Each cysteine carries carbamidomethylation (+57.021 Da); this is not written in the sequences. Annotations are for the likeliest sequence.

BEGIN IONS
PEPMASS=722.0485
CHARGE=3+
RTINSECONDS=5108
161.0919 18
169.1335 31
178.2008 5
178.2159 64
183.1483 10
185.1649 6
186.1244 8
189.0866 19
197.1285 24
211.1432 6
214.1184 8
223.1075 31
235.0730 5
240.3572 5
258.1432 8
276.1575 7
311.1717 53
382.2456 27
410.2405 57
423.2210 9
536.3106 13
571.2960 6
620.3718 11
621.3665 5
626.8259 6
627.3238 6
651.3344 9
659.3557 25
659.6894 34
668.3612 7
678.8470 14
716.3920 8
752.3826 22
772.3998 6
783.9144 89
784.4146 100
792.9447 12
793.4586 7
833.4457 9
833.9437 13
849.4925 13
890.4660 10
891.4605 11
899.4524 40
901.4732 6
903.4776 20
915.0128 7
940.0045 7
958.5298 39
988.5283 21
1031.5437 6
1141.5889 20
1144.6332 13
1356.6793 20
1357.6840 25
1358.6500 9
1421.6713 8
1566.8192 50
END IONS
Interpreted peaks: 161.0919 = a2, 189.0866 = b2, 258.1432 = a3, 276.1575 = y2, 311.1717 = int. PVN, 410.2405 = int. PVNV, 423.2210 = y3, 536.3106 = y4, 571.2960 = y8++, 651.3344 = y5, 659.3557 = y16+++, 659.6894 = y16+++ iso1, 678.8470 = y10++, 752.3826 = y6, 783.9144 = y12++, 784.4146 = y12++ iso1, 833.4457 = y13++, 833.9437 = y13++ iso1, 890.4660 = y14++, 899.4524 = y7, 940.0045 = y15++, 988.5283 = y16++, 1141.5889 = y8, 1356.6793 = y10, 1357.6840 = y10 iso1, 1566.8192 = y12
Best match: STPVNVPISQK[GG]FTDLFEK
Confidence: 0.99
Runners-up: none found
Modifications: a diglycine remnant of ubiquitin on K11 | Formula: C98H154N24O31 | Precursor mass error: +1.1 ppm | Share of listed intensity explained: 62% | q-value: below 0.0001 | Protein: Programmed cell death 6-interacting protein (PDCD6IP, Q8WUM4) | Species: Homo sapiens | Order not shown by the fragments: S1-T2, P7-I8, S9-Q10, E17-K18

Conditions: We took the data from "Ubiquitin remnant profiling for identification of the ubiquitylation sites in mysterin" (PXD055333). Source species: Homo sapiens. Recorded for this sample: strain: HEK293T; material: cells; genotype: mysterin wild type overexpression; extract: K-ε-GG ubiquitin remnant peptide enrichment. The peptides come from proteins digested with trypsin. MS instrument: Orbitrap Fusion Lumos | fragmentation: HCD.